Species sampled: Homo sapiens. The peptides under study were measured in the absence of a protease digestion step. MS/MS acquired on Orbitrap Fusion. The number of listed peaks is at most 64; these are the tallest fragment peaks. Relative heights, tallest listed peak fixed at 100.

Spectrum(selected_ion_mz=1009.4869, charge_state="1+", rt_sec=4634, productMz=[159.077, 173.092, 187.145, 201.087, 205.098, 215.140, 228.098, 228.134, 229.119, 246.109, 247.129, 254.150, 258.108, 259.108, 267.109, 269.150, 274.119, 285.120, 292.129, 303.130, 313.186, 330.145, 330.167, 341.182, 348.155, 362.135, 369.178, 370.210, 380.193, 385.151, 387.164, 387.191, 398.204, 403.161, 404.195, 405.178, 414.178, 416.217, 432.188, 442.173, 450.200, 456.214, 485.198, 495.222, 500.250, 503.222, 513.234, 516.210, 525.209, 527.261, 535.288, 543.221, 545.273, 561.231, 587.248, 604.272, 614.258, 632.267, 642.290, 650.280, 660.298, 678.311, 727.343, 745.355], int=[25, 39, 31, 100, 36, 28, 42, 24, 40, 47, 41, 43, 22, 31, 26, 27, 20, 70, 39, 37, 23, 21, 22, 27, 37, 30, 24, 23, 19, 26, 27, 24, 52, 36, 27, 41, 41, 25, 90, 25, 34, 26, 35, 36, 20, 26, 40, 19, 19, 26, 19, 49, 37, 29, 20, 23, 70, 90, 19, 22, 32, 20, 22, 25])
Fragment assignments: 247.129 -> y(2), 201.087 -> b(2), 348.155 -> b(3), 405.178 -> b(4), 650.280 -> b(7), 229.119 -> y(2)-H2O, 632.267 -> b(7)-H2O, 745.355 -> b(8)-H2O, 173.092 -> a(2)
Candidate peptides:
- AEFGSGTLDL: 0.99
Mods: none
Elemental formula: C44H68N10O17
Calculated mass: 1008.4764 Da
Matched intensity: 20%
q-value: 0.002
Neutral mass: 1008.480 Da